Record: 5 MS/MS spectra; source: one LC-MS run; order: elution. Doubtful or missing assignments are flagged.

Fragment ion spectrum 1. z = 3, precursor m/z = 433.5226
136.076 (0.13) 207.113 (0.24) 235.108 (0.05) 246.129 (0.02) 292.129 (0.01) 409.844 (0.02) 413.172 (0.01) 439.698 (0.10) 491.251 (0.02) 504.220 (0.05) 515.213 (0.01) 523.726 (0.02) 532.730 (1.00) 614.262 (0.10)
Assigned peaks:
ion	m/z
y3 +C(+57.02)RR	491.251
y3^2	246.129
y8^2	439.698
y9^2 +E	504.220
y10^2 +G	532.730
y11^2 +Y	614.262
y11^3	409.844
b2 +AY	235.108
b3 +G	292.129
y10-H2O^2	523.726
a2	207.113
imm Y	136.076
Call: AYGEGSGADC(+57.02)RR (confidence 90%)
Mass error: -0.8 ppm

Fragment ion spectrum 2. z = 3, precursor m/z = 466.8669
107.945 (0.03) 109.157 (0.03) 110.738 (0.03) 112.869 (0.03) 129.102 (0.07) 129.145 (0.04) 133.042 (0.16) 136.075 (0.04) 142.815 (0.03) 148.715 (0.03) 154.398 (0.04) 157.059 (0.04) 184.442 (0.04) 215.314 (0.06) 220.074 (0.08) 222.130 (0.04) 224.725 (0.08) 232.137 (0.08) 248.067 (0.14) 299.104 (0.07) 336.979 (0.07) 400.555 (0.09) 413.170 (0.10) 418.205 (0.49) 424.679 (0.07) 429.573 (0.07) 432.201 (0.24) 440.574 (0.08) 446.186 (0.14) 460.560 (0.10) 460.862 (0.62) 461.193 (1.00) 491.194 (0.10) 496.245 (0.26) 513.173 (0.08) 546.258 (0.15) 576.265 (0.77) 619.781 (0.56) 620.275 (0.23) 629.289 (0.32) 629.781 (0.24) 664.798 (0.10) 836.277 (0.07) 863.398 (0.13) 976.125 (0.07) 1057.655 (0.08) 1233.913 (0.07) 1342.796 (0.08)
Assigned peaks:
ion	m/z
y2 +GR	232.137
y4 +GE	418.205
y5 +Q	546.258
y8 +PGY	863.398
y8^2	432.201
y9^2 +K	496.245
y10^2 +C(+57.02)	576.265
y11^2 +S	619.781
b2 +C(+57.02)S	248.067
b8^2	491.194
a1	133.042
a2	220.074
p-H2O^3	460.862
p-NH3^3	461.193
imm Y	136.075
Call: C(+57.02)SC(+57.02)KPGYQGEGR (confidence 99%)
Mass error: -2.0 ppm

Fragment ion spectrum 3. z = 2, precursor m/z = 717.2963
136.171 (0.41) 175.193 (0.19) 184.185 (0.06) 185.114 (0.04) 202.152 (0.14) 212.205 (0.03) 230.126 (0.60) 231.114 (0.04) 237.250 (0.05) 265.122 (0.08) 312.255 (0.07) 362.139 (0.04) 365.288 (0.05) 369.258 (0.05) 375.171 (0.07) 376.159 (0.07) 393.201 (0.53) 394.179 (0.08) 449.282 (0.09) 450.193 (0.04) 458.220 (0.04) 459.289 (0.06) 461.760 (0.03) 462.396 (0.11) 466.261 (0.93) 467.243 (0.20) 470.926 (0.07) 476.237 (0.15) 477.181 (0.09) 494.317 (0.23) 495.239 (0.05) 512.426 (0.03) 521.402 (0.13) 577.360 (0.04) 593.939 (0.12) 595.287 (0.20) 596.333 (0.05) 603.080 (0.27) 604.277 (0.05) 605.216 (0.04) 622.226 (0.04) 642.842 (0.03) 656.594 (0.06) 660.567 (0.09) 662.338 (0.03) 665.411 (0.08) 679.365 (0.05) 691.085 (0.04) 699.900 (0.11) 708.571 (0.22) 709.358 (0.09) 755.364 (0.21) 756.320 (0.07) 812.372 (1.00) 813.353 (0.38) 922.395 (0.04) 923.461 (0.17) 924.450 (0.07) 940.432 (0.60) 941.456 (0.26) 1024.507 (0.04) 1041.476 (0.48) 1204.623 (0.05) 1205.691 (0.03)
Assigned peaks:
ion	m/z
y4	466.261
y5 +E	595.287
y8-H2O	922.395
b5-NH3	605.216
Call: NDYTQGC(+57.02)EPGHR (confidence 60%)

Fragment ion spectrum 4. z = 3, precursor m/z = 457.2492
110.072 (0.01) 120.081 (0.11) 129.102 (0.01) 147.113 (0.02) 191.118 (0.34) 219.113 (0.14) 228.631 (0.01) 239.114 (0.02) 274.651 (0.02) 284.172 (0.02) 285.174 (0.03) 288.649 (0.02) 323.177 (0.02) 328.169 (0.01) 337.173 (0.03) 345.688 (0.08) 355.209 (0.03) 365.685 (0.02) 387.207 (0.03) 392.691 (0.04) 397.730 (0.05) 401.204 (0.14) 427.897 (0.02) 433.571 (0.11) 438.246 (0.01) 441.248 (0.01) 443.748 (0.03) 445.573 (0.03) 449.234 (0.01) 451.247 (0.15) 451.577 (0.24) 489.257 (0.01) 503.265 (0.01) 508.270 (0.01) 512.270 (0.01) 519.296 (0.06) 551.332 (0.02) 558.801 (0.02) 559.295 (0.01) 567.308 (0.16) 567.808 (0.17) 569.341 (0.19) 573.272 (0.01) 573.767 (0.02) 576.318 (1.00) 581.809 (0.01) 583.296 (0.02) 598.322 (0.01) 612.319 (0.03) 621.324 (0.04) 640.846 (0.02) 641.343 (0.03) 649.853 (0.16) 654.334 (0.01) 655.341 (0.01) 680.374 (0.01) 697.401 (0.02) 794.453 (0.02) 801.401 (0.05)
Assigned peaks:
ion	m/z
y1 +K	147.113
y2 +H	284.172
y3 +A	355.209
y4^2 +T	228.631
y5 +L	569.341
y5^2	285.174
y6 +Q	697.401
y7 +P	794.453
y7^2	397.730
y8^2 +S	441.248
y9^2 +R	519.296
y10^2 +N	576.318
y11^2 +F	649.853
y11^3	433.571
b2 +AF	219.113
b4 +NR	489.257
b5^2 +S	288.649
b6^2 +P	337.173
b7 +Q	801.401
b7^2	401.204
b9^2 +LT	508.270
b11^2 +AH	612.319
y1-H2O	129.102
y4-H2O	438.246
y5-H2O	551.332
y6-NH3	680.374
y10-H2O^2	567.308
y10-NH3^2	567.808
y11-H2O^2	640.846
y11-NH3^2	641.343
b6-H2O^2	328.169
b7-NH3^2	392.691
b8-NH3^2	449.234
a2	191.118
p-H2O^3	451.247
p-NH3^3	451.577
imm H	110.072
imm F	120.081
Call: AFNRSPQLTAHK (confidence 99%)
Mass error: -0.3 ppm

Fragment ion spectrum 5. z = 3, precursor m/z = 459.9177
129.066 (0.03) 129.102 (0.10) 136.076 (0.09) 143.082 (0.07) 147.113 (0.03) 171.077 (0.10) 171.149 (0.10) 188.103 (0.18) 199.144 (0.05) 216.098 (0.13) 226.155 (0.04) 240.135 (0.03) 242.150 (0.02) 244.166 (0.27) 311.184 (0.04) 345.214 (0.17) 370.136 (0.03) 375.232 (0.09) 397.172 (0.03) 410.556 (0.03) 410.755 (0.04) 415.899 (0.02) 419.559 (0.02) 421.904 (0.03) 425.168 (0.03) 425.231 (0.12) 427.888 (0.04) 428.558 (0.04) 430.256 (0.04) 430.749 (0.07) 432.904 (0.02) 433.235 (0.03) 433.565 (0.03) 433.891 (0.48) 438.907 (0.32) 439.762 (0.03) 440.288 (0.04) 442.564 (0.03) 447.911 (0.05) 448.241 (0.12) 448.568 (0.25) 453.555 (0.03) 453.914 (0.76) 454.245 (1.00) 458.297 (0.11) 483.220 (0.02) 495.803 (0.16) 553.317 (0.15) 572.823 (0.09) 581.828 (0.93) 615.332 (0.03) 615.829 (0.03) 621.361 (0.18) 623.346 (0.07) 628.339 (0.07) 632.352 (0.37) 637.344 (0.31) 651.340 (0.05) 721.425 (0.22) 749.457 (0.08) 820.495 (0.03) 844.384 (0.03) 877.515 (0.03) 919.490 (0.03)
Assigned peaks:
ion	m/z
y1 +K	147.113
y2 +P	244.166
y3 +T	345.214
y4 +L	458.297
y5 +Y	621.361
y5^2	311.184
y6 +K	749.457
y6^2	375.232
y7 +Q	877.515
y8^2 +I	495.803
y9^2 +D	553.317
y10^2 +G	581.828
y11^2 +T	632.352
y11^3	421.904
b2 +NT	216.098
y1-H2O	129.102
y2-H2O	226.155
y4-H2O	440.288
y7-H2O^2	430.256
y7-NH3^2	430.749
y10-H2O^2	572.823
y11-H2O^2	623.346
b4-H2O	370.136
b5-H2O	483.220
a2	188.103
p-H2O^3	453.914
p-NH3^3	454.245
int(IQ)	242.150
imm Y	136.076
Call: NTGDIQKYLTPK (confidence 99%)
Mass error: +0.9 ppm

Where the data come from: Recorded for this sample: run type: standard. How were the ions fragmented? By HCD. These are synthetic peptides, not a digest.